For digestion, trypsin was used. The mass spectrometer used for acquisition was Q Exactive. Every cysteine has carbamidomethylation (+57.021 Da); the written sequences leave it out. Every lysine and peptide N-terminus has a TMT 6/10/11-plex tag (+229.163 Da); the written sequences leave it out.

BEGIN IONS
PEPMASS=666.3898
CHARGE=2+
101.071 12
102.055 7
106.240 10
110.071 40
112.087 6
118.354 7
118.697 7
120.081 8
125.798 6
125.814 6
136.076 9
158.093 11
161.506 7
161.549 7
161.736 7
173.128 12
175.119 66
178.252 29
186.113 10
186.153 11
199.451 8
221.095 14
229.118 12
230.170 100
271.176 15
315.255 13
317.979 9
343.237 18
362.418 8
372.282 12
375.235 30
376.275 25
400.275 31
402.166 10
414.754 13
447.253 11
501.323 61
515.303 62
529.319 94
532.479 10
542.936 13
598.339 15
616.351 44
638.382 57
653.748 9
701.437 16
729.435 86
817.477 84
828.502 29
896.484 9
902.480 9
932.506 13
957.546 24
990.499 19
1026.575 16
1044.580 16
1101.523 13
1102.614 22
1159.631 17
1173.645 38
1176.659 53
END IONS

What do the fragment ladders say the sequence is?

The precursor is at m/z 666.3898, its charge is 2+, and its neutral mass is 1330.765 Da.

y ladder, starting at 19.018 for water plus a proton, read from the C-terminus:
y1 175.119: +156.101 = R
y3 375.235: +200.116 = tentatively L/I + S, or T + V, order unknown
y? 817.477: +442.242 = a stretch of undetermined residues
y? 932.506: +115.029 = D
Whole peptide (MH+) minus the last y ion: 399.27 = tentatively A + V, or G + L/I, after taking off the terminal +229.16, order unknown

b series, N-terminal residue first, counted from a proton (1.007):
b2 400.275: +399.268 = tentatively A + V, or G + L/I, after taking off the terminal +229.16, order unknown
b3 515.303: +115.028 = D
b4 616.351: +101.048 = T
b5 729.435: +113.084 = L/I
b6 828.502: +99.067 = V
b7 957.546: +129.044 = E
b8 1044.580: +87.034 = S
Last b -> MH+ - H2O (whole peptide): 269.18 = tentatively L/I + R, order unknown

Joining the ladders at b 1044.580 and y 175.119: 113.08 = L/I

Partial sequence: (399.268 Da)DTLVESLR. I and L are not distinguished.

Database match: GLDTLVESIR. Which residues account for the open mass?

399.268: (tmt)-GL, 399.268 by calculation
The peptide's calculated mass is 1330.766 Da.

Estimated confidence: very high
Annotated peaks: 175.119: y(1), 375.235: y(3), 817.477: y(7), 932.506: y(8), 400.275: b(2), 515.303: b(3), 616.351: b(4), 729.435: b(5), 828.502: b(6), 957.546: b(7), 1044.580: b(8), 158.093: y(1)-NH3, 271.176: y(2)-NH3, 598.339: b(4)-H2O, 1026.575: b(8)-H2O, 372.282: a(2), 701.437: a(5), 102.055: immonium E, 112.087: immonium R-NH3, 230.170: cleaved tag